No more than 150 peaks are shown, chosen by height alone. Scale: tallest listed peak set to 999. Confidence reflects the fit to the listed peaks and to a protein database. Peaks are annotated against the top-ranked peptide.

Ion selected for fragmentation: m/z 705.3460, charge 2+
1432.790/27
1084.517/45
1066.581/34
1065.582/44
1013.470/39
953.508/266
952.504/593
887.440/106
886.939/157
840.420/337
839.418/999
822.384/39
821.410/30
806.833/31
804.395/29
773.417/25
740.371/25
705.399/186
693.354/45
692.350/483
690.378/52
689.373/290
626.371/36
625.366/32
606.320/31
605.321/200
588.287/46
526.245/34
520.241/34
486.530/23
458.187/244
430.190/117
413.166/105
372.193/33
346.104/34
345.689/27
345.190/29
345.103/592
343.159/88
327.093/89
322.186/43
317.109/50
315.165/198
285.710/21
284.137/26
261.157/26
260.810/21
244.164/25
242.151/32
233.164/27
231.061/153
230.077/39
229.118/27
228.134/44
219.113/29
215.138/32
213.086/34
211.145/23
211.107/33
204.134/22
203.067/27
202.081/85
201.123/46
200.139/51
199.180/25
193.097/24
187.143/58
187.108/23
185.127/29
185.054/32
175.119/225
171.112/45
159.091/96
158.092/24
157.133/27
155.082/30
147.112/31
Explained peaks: 175.119 = y1 +R, 322.186 = y2 +F, 605.321 = y4 +PW, 692.350 = y5 +S, 839.418 = y6 +F, 952.504 = y7 +L, 1065.582 = y8 +L, 231.061 = b2 +DD, 345.103 = b3 +N, 458.187 = b4 +L, 158.092 = y1-NH3, 588.287 = y4-NH3, 821.410 = y6-H2O, 822.384 = y6-NH3, 327.093 = b3-H2O, 203.067 = a2, 317.109 = a3, 430.190 = a4, 200.139 = internal NL-CO, 202.081 = internal DN-CO, 228.134 = internal NL, 230.077 = internal DN, 233.164 = internal LF-CO, 261.157 = internal LF, 284.137 = internal PW, 343.159 = internal DNL, 159.091 = W immonium, 346.104 = b3 isotope, 606.320 = y4 isotope, 693.354 = y5 isotope, 840.420 = y6 isotope, 953.508 = y7 isotope, 1066.581 = y8 isotope
Call: DDNLLFSPWFR (confidence 99%)
Theoretical neutral mass: 1408.6776 Da
Precursor error: -0.1 ppm
Intensity explained: 70%
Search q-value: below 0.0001
Stretches of unproven order: P8-W9

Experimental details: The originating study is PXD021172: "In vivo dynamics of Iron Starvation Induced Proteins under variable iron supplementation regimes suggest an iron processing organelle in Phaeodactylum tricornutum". Sample species: Phaeodactylum tricornutum. The proteins were cleaved with trypsin. The spectra were recorded on Q Exactive Plus.